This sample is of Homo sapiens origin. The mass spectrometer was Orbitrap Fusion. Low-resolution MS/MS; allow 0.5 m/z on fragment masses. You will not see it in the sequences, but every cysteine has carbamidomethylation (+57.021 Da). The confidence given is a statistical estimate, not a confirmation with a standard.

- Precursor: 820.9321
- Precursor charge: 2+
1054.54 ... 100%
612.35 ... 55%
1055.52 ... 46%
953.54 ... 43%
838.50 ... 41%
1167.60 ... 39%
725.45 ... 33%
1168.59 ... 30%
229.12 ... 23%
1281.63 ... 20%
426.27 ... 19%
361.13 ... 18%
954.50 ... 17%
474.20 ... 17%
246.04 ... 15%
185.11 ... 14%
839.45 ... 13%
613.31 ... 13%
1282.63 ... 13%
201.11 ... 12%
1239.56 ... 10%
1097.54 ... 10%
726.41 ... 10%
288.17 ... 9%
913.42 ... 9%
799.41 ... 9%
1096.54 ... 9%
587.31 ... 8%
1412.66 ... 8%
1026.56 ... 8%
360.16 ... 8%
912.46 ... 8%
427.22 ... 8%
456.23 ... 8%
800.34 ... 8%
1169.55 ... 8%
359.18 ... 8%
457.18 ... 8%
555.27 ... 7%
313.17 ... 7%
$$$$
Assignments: y1 185.11, y2 313.17, y3 426.27, y4 555.27, y5 612.35, y6 725.45, y7 838.50, y8 953.54, y9 1054.54, y10 1167.60, y11 1281.63, y12 1412.66, b2 229.12, b3 360.16, b4 474.20, b5 587.31, b4-H2O 456.23, a2 201.11, y5 iso1 613.31, y6 iso1 726.41, y7 iso1 839.45, y8 iso1 954.50, y9 iso1 1055.52, y10 iso1 1168.59, y11 iso1 1282.63
Peptide: IDMNLTDLLGELQR[+10.0083] 99%
PTMs: a heavy SILAC label on R14; Elemental formula: C63[13C]6H119N15[15N]4O24S; Calculated monoisotopic mass: 1639.8479 Da; Precursor mass error: +1.1 ppm; Neutral mass: 1639.850 Da; Residues whose order the peaks leave open: I1-D2